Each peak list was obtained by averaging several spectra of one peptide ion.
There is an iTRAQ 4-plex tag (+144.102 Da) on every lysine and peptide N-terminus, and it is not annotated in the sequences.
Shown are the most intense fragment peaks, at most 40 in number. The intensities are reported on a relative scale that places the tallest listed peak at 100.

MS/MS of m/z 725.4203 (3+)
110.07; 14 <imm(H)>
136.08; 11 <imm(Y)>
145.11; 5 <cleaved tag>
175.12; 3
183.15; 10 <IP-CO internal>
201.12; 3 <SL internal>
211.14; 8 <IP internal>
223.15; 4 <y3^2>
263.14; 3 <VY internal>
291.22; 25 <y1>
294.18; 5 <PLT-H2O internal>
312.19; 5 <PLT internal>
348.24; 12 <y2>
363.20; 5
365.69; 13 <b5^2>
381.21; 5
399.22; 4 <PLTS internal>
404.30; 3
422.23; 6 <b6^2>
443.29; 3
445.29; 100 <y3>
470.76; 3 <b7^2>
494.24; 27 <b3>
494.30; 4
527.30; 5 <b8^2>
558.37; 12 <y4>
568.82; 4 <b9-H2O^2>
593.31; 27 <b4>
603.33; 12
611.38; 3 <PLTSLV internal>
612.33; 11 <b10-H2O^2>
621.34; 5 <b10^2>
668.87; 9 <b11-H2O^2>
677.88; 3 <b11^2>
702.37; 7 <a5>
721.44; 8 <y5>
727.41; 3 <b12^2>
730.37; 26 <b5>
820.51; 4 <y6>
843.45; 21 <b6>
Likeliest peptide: SFDVHIPLTSLVYIPGK - near certain
Theoretical neutral mass: 2173.2391 Da; Order not shown by the fragments: S1-D3, T9-S10

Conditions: The sample was sourced from Plasmodium falciparum. Fragmentation used: HCD.